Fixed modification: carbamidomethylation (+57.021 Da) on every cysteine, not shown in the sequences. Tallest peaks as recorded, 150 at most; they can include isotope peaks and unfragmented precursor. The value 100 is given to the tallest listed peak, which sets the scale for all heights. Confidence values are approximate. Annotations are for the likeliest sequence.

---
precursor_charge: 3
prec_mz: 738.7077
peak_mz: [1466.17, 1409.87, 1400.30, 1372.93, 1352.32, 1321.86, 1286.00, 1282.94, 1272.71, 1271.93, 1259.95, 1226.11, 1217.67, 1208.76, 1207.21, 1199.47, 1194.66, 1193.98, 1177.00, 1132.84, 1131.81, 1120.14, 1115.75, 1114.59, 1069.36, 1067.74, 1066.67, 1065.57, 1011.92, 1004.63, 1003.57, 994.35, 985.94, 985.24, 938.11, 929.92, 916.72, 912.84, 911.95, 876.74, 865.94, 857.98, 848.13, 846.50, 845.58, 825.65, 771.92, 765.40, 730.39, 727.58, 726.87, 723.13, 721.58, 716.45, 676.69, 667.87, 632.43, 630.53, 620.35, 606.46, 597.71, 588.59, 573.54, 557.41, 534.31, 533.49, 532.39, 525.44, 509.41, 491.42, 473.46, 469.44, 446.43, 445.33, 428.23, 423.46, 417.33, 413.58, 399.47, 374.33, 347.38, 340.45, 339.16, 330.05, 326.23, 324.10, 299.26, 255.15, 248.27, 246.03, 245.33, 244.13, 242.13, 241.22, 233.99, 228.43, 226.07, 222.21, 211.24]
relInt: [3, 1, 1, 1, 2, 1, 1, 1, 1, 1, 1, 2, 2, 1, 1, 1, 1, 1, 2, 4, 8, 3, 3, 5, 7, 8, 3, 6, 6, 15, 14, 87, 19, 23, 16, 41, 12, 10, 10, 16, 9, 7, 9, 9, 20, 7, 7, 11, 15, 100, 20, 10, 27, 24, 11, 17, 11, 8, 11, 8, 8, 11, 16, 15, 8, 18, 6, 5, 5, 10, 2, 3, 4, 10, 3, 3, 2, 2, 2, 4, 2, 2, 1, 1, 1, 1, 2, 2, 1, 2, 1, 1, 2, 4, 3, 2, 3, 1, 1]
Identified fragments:
y3 +QAR 374.33
y4 +A 445.33
y5 +Q 573.54
y6 +E[Methyl] 716.45
y7 +E 845.58
y7^2+ 423.46
y8 +A 916.72
y9 +S 1003.57
y10 +Q 1131.81
y11^2+ +K 630.53
y13^2+ +RL 765.40
y16^2+ +EAE 929.92
y16^3+ 620.35
y17^2+ +E 994.35
b5 557.41
b10^2+ 606.46
b9-H2O^2+ 533.49
b12-H2O^2+ 676.69
b15-H2O^2+ 876.74
b17^2+ or y17-H2O^2+ 985.24
y4 isotope 446.43
y7 isotope 846.50
y10 isotope 1132.84
Suggested sequence: QVEEAERLKQSAEE[Methyl]QAQAR
Match confidence: 80%
Could also be: QVEEAERLKQSAE[Methyl]EQAQAR (confidence 5%)
Positional isomers that this scan does not fully resolve.

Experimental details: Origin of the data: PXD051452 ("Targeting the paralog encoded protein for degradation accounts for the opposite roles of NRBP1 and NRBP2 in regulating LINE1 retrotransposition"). Sample origin: Homo sapiens. Sample details: strain: MCF-7; material: cells; extract: immunoprecipitate, in-gel trypsin digest. The peptides result from digestion with trypsin. Fragment tolerance: 0.5 m/z.